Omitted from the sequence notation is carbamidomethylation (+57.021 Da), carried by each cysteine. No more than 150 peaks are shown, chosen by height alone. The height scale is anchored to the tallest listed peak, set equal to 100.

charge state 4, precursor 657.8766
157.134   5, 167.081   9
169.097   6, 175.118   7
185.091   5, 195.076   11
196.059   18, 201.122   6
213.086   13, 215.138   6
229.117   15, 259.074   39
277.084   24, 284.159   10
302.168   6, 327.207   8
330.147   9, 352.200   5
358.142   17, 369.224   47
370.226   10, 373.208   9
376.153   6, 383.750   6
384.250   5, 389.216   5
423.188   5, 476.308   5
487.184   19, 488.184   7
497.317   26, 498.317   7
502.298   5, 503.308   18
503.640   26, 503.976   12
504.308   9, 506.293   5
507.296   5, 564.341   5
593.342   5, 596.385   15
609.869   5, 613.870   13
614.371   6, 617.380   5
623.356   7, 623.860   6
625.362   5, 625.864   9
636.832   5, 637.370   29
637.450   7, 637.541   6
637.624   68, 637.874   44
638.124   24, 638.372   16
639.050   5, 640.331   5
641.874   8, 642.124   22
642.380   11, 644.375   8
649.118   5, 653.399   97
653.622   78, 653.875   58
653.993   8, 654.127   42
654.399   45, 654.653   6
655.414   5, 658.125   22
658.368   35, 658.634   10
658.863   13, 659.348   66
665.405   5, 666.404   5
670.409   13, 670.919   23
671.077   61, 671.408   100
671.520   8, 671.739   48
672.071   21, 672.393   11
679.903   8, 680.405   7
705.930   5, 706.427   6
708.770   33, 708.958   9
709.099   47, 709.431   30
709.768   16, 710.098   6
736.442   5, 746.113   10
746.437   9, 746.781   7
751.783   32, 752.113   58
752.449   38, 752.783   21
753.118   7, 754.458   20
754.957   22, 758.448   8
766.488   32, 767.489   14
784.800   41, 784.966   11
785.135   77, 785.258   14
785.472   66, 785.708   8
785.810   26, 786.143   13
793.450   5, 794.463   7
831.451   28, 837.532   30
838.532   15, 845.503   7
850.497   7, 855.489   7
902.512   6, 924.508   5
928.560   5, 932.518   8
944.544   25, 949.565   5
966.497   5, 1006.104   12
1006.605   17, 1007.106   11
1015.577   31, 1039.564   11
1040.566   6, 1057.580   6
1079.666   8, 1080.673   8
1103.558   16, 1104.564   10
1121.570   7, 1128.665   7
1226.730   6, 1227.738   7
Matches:
- EM[Oxidation]VELPLRHPALFK[GG]AIGVKPPR	very strong, 99%
Modified residues: oxidation on M2 and a diglycine remnant of ubiquitin on K14
Calculated mass: 2627.4734 Da
Backbone bonds with an ion: 16 of 21
Species: Mus musculus
Observed mass: 2627.477 Da
Stretches of unproven order: E1-M2, P6-H9
Ions assigned: 169.097 (int(PA)) | 175.118 (y(1)) | 201.122 (int(VE-CO)) | 213.086 (b(2)-CH4SO) | 229.117 (int(VE)) | 259.074 (b(2)-H2O) | 277.084 (b(2)) | 327.207 (y(6)^2) | 352.200 (y(3)-NH3) | 358.142 (b(3)-H2O) | 369.224 (y(3)) | 370.226 (y(3)+i) | 376.153 (b(3)) | 383.750 (y(7)^2) | 384.250 (y(7)^2+i) | 487.184 (b(4)-H2O) | 488.184 (b(4)-H2O+i) | 497.317 (y(4)) | 498.317 (y(4)+i) | 503.308 (y(13)^3) | 503.640 (y(13)^3+i) | 503.976 (y(13)^3+2i) | 504.308 (y(13)^3+3i) | 596.385 (y(5)) | 613.870 (y(10)^2) | 614.371 (y(10)^2+i) | 641.874 (parent-CH4SO^4) | 642.124 (parent-CH4SO^4+i) | 642.380 (parent-CH4SO^4+2i) | 653.399 (y(6)) | 653.622 (parent-NH3^4) | 653.875 (parent-NH3^4+i) | 654.127 (parent-NH3^4+2i) | 670.409 (y(11)^2) | 671.077 (y(17)^3) | 671.408 (y(17)^3+i) | 671.739 (y(17)^3+2i) | 672.071 (y(17)^3+3i) | 672.393 (int(PLRHPA)) | 705.930 (y(12)^2) | 706.427 (y(12)^2+i) | 708.770 (y(18)^3) | 709.099 (y(18)^3+i) | 709.431 (y(18)^3+2i) | 709.768 (y(18)^3+3i) | 751.783 (y(19)^3) | 752.113 (y(19)^3+i) | 752.449 (y(19)^3+2i) | 752.783 (y(19)^3+3i) | 754.458 (y(13)^2) | 754.957 (y(13)^2+i) | 766.488 (y(7)) | 767.489 (y(7)+i) | 784.800 (y(20)^3) | 785.135 (y(20)^3+i) | 785.472 (y(20)^3+2i) | 785.810 (y(20)^3+3i) | 837.532 (y(8)) | 838.532 (y(8)+i) | 966.497 (b(8)-H2O) | 1006.104 (y(17)^2) | 1006.605 (y(17)^2+i) | 1007.106 (y(17)^2+2i) | 1057.580 (b(18)-H2O^2) | 1079.666 (y(9)) | 1080.673 (y(9)+i) | 1103.558 (b(9)-H2O) | 1104.564 (b(9)-H2O+i) | 1121.570 (b(9)) | 1226.730 (y(10)) | 1227.738 (y(10)+i)

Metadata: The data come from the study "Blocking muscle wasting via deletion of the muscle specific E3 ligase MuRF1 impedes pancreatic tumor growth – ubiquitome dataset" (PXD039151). Derived from Mus musculus. Sample conditions: material: tibialis anterior muscle (pooled); extract: diGly (K-ε-GG) ubiquitin remnant peptide enrichment. The peptides result from digestion with trypsin. Instrument: Orbitrap Fusion Lumos; fragmentation: HCD.